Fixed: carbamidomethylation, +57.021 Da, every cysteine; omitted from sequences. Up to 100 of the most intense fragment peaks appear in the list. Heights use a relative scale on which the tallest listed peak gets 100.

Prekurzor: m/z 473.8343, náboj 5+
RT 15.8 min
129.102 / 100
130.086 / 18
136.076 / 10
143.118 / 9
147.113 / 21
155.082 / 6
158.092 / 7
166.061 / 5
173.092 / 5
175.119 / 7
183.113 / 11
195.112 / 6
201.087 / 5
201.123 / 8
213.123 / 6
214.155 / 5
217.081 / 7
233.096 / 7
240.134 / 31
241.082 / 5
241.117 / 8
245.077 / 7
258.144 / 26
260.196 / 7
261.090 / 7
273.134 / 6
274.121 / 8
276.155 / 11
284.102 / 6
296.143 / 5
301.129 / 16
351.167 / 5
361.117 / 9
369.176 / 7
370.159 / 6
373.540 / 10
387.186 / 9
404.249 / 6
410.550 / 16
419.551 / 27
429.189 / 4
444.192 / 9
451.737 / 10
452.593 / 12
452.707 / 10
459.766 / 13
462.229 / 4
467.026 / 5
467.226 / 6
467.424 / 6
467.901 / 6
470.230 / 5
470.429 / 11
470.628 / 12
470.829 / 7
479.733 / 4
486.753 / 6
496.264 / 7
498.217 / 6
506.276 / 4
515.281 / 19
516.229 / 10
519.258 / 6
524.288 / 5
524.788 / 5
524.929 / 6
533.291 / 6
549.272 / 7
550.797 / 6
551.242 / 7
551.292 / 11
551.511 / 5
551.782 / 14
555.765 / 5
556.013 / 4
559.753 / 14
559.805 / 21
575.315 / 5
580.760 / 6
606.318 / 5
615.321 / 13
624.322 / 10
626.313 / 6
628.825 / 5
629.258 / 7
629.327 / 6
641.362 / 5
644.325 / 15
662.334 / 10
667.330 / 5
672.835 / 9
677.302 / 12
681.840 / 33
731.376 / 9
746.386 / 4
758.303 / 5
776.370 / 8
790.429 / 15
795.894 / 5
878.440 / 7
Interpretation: KEEEKMEVDEAEKKEEKEK
Estimated probability: 0.99
PTMs: none; Elemental formula: C98H165N25O40S; Monoisotopic mass: 2364.1366 Da; Mass error: -0.6 ppm; Intensity explained: 60%; Bond coverage: 17 of 18; Residues whose order the peaks leave open: K1-E2
Labelled peaks: y1-H2O at 129.102, y11²⁺ at 681.840, b2-H2O at 240.134, b2 at 258.144, y1 at 147.113, y9²⁺ at 559.805, y4-H2O at 515.281, y1-NH3 at 130.086, b5 at 644.325, y6 at 790.429, b9²⁺ at 559.753, y7²⁺ at 459.766, y10-H2O²⁺ at 615.321, precursor-NH3⁵⁺ iso1 at 470.628, y2 at 276.155, precursor-NH3⁵⁺ at 470.429, y9-NH3²⁺ at 551.292, y9³⁺ at 373.540, b7²⁺ at 452.707, y10²⁺ at 624.322, y5 at 662.334, b4 at 516.229, y12²⁺ at 731.376, b7-NH3²⁺ at 444.192, b3 at 387.186, y11-H2O²⁺ at 672.835, b2-NH3 at 241.117, b3-H2O at 369.176, precursor-NH3⁵⁺ iso2 at 470.829, int ME at 261.090, int DE at 245.077, int ME-CO at 233.096, int DE-CO at 217.081, b9-NH3²⁺ at 551.242, y9-H2O²⁺ at 550.797, b4-H2O at 498.217, b3-NH3 at 370.159, y4 at 533.291, y3 at 404.249, b5-H2O at 626.313, precursor-H2O⁵⁺ at 470.230, y13²⁺ at 795.894, int EA at 201.087, y8²⁺ iso1 at 524.788, int EA-CO at 173.092, y8²⁺ at 524.288

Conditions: Sample organism: Homo sapiens. The sample: clinical group: histologically normal; time: fetal; material: testis; extract: basic reversed-phase peptide fractionation; method: basic reversed-phase fractionation, LTQ Orbitrap Elite; fraction: 19. Protease for the digest: trypsin. Dissociation method: HCD.